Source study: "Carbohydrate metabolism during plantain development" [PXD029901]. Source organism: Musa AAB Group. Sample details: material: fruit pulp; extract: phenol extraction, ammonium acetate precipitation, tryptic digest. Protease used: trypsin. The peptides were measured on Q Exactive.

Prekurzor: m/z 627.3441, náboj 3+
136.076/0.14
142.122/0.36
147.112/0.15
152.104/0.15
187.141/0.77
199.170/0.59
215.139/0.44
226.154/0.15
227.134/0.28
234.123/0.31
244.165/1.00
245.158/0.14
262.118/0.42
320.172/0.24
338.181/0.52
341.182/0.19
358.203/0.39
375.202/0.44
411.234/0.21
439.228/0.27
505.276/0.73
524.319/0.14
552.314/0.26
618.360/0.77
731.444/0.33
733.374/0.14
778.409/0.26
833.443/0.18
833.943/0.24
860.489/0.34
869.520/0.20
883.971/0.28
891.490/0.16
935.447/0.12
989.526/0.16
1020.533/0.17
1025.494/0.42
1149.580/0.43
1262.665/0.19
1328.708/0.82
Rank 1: LTSLHPEIEELLFNPK, near certain
Molecular formula: C87H138N20O26; Theoretical neutral mass: 1879.0091 Da; Matched intensity: 80%; Bond coverage: 12 of 15; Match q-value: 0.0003; Order taken from the database: S3-H5, P6-E7
Labelled peaks: y1 (147.112), a2 (187.141), b2 (215.139), y2-18 (226.154), int FN-28 (234.123), y2 (244.165), int FN (262.118), int SLH-18 (320.172), int SLH (338.181), y3-17 (341.182), y3 (358.203), int LFN (375.202), int TSLH (439.228), y4 (505.276), a5 (524.319), b5 (552.314), y5 (618.360), y6 (731.444), b7 (778.409), y14^2 (833.443), y14^2 M+1 (833.943), y7 (860.489), y15^2 (883.971), b8 (891.490), y8 (989.526), b9 (1020.533), b10 (1149.580), b11 (1262.665), y11 (1328.708)